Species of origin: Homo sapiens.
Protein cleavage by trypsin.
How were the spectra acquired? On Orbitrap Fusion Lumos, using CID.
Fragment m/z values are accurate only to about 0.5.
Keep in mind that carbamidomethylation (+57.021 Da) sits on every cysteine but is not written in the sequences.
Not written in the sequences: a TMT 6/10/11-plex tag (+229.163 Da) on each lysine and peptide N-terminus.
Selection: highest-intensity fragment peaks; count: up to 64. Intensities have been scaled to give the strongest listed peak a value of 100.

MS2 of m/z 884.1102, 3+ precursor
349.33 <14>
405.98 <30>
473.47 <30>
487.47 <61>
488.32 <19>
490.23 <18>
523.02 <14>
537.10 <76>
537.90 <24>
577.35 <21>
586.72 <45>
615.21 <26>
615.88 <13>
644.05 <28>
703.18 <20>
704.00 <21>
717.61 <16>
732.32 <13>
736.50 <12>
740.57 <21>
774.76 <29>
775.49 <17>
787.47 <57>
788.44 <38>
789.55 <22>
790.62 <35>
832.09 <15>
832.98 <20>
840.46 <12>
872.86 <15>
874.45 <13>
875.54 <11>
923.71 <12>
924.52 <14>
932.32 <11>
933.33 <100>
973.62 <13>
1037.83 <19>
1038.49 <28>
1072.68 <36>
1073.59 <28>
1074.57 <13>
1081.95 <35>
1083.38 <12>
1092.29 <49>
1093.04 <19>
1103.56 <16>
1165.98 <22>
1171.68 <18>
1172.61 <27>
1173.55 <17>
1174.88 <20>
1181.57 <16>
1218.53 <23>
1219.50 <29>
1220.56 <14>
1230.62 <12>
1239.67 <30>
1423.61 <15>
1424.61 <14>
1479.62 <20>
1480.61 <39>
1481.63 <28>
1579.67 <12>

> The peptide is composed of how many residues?
22 amino acid residues.

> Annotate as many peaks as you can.
b4++ = 349.33 | b5++ = 405.98 | b6++ = 487.47 | y4 = 490.23 | b7++ or b3 = 537.10 | y5 = 577.35 | b8++ = 586.72 | y14++ = 740.57 | b12++ = 774.76 | y7 = 787.47 | y7 M+1 = 788.44 | b13++ = 832.09 | y8 = 874.45 | b15++ = 932.32 | b6 = 973.62 | b17++ = 1037.83 | b7 = 1072.68 | b7 M+1 = 1073.59 | y10 = 1103.56 | b8 = 1171.68 | y11 = 1218.53 | y14 = 1479.62

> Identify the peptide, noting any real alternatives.
LHGCLYVVGGFDDNSPLSSVER
Assignment confidence: firm
Runners-up: none

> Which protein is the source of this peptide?
Kelch-like protein 8 (KLHL8, Q9P2G9), residues 505 to 526.

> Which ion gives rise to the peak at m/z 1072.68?
Peak m/z 1072.68 -> b7: the first 7 residues (LHGCLYV), charge 1+.

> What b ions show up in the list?
b4, b5, b6, b7, b8, b12, b13, b15 and b17.

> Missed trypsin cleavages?
Count: 0.